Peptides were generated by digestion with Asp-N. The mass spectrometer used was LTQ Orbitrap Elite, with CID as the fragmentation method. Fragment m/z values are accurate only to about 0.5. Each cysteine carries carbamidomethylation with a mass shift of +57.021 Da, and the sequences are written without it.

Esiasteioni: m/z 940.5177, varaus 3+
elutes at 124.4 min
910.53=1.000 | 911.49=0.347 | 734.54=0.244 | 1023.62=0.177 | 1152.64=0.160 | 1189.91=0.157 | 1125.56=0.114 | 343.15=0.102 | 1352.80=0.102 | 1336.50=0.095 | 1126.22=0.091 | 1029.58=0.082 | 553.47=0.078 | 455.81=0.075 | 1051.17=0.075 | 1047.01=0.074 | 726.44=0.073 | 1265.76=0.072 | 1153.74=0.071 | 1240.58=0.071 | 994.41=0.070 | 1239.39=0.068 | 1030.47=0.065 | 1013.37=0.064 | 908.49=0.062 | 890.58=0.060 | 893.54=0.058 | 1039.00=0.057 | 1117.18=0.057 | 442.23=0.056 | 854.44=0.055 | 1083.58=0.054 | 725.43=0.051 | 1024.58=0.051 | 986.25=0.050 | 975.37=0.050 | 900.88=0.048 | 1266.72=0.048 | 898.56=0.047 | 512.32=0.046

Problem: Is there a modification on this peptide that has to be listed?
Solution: Yes, it carries acetylation on the N-terminus.

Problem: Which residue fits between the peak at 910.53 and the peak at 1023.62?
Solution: For a gap of 113.09, the match is leucine or isoleucine (L/I), with residue mass 113.08.

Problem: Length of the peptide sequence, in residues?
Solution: 26 residues in total.

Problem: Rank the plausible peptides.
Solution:
1. (+42.01)-SAAAVKGVQASLDNLSLEIPFIQHRL (0.99)

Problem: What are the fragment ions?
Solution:
553.47,y4
910.53,y7
455.81,y7^2+
1023.62,y8
512.32,y8^2+
1152.64,y9
1265.76,y10
1352.80,y11
1189.91,y21^2+
1239.39,y22^2+
343.15,b4
442.23,b5
726.44,b8
854.44,b9
1240.58,b13
734.54,b15^2+
893.54,y7-NH3
908.49,b10-NH3
725.43,b15-H2O^2+
1125.56,b12 or y20^2+
911.49,y7 M+1
1024.58,y8 M+1
1153.74,y9 M+1